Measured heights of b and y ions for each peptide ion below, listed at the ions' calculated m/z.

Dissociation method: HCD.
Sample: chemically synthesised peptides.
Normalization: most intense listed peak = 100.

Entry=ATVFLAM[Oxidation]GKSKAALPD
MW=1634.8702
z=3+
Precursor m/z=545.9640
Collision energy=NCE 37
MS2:
134.04 (3) = y1
173.09 (14) = b2
231.10 (100) = y2
272.16 (1) = b3
344.18 (4) = y3
517.27 (3) = y10²⁺
552.79 (4) = y11²⁺
609.33 (3) = y12²⁺
682.87 (4) = y13²⁺
701.38 (1) = y7
732.40 (1) = y14²⁺
886.50 (2) = y9
1104.57 (2) = y11
END

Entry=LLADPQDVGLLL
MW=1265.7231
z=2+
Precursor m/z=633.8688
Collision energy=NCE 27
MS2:
132.10 (18) = y1
227.18 (15) = b2
245.19 (72) = y2
413.24 (6) = b4
852.45 (14) = b8
909.47 (51) = b9
1022.55 (100) = b10
1135.64 (10) = b11
END

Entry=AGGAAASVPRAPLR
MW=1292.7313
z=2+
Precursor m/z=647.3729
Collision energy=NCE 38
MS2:
129.07 (10) = b2
175.12 (100) = y1
186.09 (64) = b3
257.12 (65) = b4
288.20 (1) = y2
328.16 (43) = b5
385.26 (17) = y3
399.20 (13) = b6
404.76 (7) = y7²⁺
448.28 (5) = y8²⁺
456.29 (22) = y4
483.80 (8) = y9²⁺
486.23 (6) = b7
519.31 (10) = y10²⁺
554.83 (8) = y11²⁺
583.34 (10) = y12²⁺
585.30 (3) = b8
611.85 (12) = y13²⁺
709.45 (20) = y6
808.52 (4) = y7
838.45 (8) = b10
895.55 (10) = y8
909.49 (5) = b11
966.58 (10) = y9
1006.54 (2) = b12
1037.62 (6) = y10
1119.63 (25) = b13
END

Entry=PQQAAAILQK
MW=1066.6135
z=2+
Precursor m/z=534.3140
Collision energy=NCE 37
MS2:
147.11 (37) = y1
226.12 (100) = b2
275.17 (31) = y2
354.18 (46) = b3
388.26 (48) = y3
425.21 (22) = b4
496.25 (18) = b5
501.34 (18) = y4
567.29 (44) = b6
572.38 (22) = y5
643.41 (24) = y6
680.37 (24) = b7
714.45 (34) = y7
793.46 (3) = b8
842.51 (29) = y8
970.57 (6) = y9
END

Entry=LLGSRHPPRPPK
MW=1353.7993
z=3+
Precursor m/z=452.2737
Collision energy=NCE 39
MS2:
147.11 (19) = y1
171.11 (4) = y3²⁺
227.18 (4) = b2
244.17 (17) = y2
341.22 (35) = y3
346.22 (16) = y6²⁺
414.75 (3) = y7²⁺
497.32 (4) = y4
527.33 (12) = b5
564.82 (100) = y10²⁺
594.37 (32) = y5
621.36 (89) = y11²⁺
664.39 (9) = b6
691.42 (48) = y6
828.48 (15) = y7
END

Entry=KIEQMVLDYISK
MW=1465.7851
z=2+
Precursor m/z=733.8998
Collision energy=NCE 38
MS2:
147.11 (30) = y1
234.14 (100) = y2
242.19 (11) = b2
347.23 (21) = y3
365.20 (2) = b6²⁺
371.23 (8) = b3
499.29 (6) = b4
510.29 (34) = y4
613.31 (6) = y10²⁺
625.32 (19) = y5
630.33 (14) = b5
729.40 (19) = b6
738.40 (21) = y6
837.47 (12) = y7
842.48 (8) = b7
957.51 (38) = b8
968.51 (10) = y8
1096.57 (4) = y9
1120.57 (12) = b9
1225.61 (12) = y10
1233.65 (2) = b10
1338.70 (3) = y11
END

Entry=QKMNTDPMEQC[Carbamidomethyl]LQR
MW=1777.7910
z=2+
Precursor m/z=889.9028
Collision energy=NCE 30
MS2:
175.12 (9) = y1
257.16 (5) = b2
303.18 (5) = y2
388.20 (8) = b3
576.29 (7) = y4
704.35 (7) = y5
718.32 (6) = b6
833.39 (7) = y6
1061.49 (100) = y8
1277.56 (13) = y10
1391.60 (16) = y11
1522.64 (21) = y12
END

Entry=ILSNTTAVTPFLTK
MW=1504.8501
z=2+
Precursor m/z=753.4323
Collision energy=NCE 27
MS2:
147.11 (5) = y1
227.18 (67) = b2
248.16 (18) = y2
314.21 (16) = b3
361.24 (10) = y3
428.25 (6) = b4
489.29 (1) = y9²⁺
508.31 (3) = y4
529.30 (12) = b5
539.81 (1) = y10²⁺
596.83 (1) = y11²⁺
605.37 (83) = y5
630.35 (2) = b6
640.35 (2) = y12²⁺
696.89 (2) = y13²⁺
701.38 (4) = b7
706.41 (77) = y6
800.45 (4) = b8
805.48 (66) = y7
876.52 (81) = y8
901.50 (3) = b9
977.57 (91) = y9
998.55 (1) = b10
1078.61 (40) = y10
1145.62 (1) = b11
1192.66 (26) = y11
1258.70 (1) = b12
1279.69 (100) = y12
1392.77 (6) = y13
END

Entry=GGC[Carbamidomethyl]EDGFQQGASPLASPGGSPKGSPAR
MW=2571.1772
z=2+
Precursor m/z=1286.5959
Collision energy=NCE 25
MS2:
175.12 (12) = y1
275.08 (2) = b3
343.21 (19) = y3
404.12 (3) = b4
430.24 (7) = y4
487.26 (23) = y5
519.15 (2) = b5
712.41 (32) = y7
723.24 (8) = b7
799.44 (7) = y8
851.30 (9) = b8
856.46 (6) = y9
861.45 (4) = y19²⁺
913.48 (5) = y10
925.48 (8) = y20²⁺
979.36 (14) = b9
999.01 (3) = y21²⁺
1010.54 (100) = y11
1027.52 (80) = y22²⁺
1036.38 (3) = b10
1085.04 (8) = y23²⁺
1097.57 (59) = y12
1107.42 (14) = b11
1168.61 (26) = y13
1194.45 (25) = b12
1229.57 (4) = y25²⁺
1258.09 (3) = y26²⁺
1378.74 (66) = y15
1404.58 (8) = b14
1465.78 (31) = y16
1475.62 (13) = b15
1536.81 (6) = y17
1562.65 (19) = b16
1593.83 (21) = y18
1721.89 (6) = y19
END

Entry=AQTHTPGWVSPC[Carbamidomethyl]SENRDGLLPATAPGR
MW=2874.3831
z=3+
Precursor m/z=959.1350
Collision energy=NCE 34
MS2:
175.12 (6) = y1
200.10 (10) = b2
301.15 (4) = b3
329.19 (10) = y3
335.19 (1) = y7²⁺
400.23 (4) = y4
438.21 (17) = b4
501.28 (2) = y5
539.26 (30) = b5
572.32 (1) = y6
612.35 (1) = y12²⁺
636.31 (1) = b6
669.37 (24) = y7
693.33 (1) = b7
733.89 (1) = y14²⁺
777.41 (2) = y15²⁺
782.45 (3) = y8
857.42 (1) = y16²⁺
879.41 (1) = b8
895.54 (1) = y9
905.95 (12) = y17²⁺
949.46 (13) = y18²⁺
952.56 (16) = y10
978.48 (1) = b9
999.00 (9) = y19²⁺
1065.51 (1) = b10
1067.58 (3) = y11
1092.04 (4) = y20²⁺
1104.02 (1) = b20²⁺
1120.55 (8) = y21²⁺
1169.07 (100) = y22²⁺
1219.60 (16) = y23²⁺
1288.13 (3) = y24²⁺
1337.73 (1) = y13
1338.65 (3) = y25²⁺
END

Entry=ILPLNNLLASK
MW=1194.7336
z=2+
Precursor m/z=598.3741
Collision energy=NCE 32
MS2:
147.11 (4) = y1
227.18 (13) = b2
234.14 (7) = y2
305.18 (7) = y3
324.23 (1) = b3
380.22 (1) = y7²⁺
418.27 (5) = y4
436.76 (1) = y8²⁺
485.29 (100) = y9²⁺
531.35 (2) = y5
541.83 (4) = y10²⁺
645.39 (4) = y6
665.40 (3) = b6
759.44 (20) = y7
872.52 (10) = y8
969.57 (27) = y9
1082.66 (1) = y10
END

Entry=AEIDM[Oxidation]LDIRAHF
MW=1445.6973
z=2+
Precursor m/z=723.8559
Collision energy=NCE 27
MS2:
166.09 (62) = y1
201.09 (68) = b2
303.15 (39) = y2
429.20 (24) = b4
509.76 (36) = y8²⁺
530.28 (54) = y4
567.27 (65) = y9²⁺
576.23 (17) = b5
623.82 (100) = y10²⁺
641.32 (70) = b11²⁺
643.37 (79) = y5
688.34 (24) = y11²⁺
758.39 (65) = y6
804.34 (18) = b7
871.48 (44) = y7
1018.51 (32) = y8
1073.53 (14) = b9
1133.54 (76) = y9
1144.57 (46) = b10
1246.62 (28) = y10
END

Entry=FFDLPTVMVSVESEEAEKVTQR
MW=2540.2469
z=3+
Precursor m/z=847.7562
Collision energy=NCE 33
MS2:
175.12 (15) = y1
295.14 (27) = b2
404.23 (12) = y3
410.17 (100) = b3
503.29 (8) = y4
631.39 (8) = y5
653.32 (5) = y11²⁺
746.37 (15) = y13²⁺
795.90 (5) = y14²⁺
831.47 (8) = y7
861.42 (17) = y15²⁺
910.96 (9) = y16²⁺
960.51 (6) = y8
961.48 (13) = y17²⁺
1010.01 (50) = y18²⁺
1124.06 (6) = y20²⁺
1176.59 (15) = y10
1305.63 (24) = y11
1404.70 (8) = y12
1491.73 (37) = y13
1590.80 (7) = y14
1721.84 (6) = y15
END

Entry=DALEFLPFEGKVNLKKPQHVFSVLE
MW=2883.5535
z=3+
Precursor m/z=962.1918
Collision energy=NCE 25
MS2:
148.06 (6) = y1
187.07 (9) = b2
261.14 (13) = y2
300.16 (17) = b3
429.20 (23) = b4
576.27 (24) = b5
689.35 (17) = b6
819.47 (4) = y14²⁺
912.03 (4) = y16²⁺
915.51 (7) = b16²⁺
1050.09 (3) = y18²⁺
1055.55 (5) = y9
1098.61 (100) = y19²⁺
1146.13 (10) = b20²⁺
1155.15 (27) = y20²⁺
1219.67 (6) = b21²⁺
1228.69 (24) = y21²⁺
1293.21 (13) = y22²⁺
1312.72 (4) = b23²⁺
END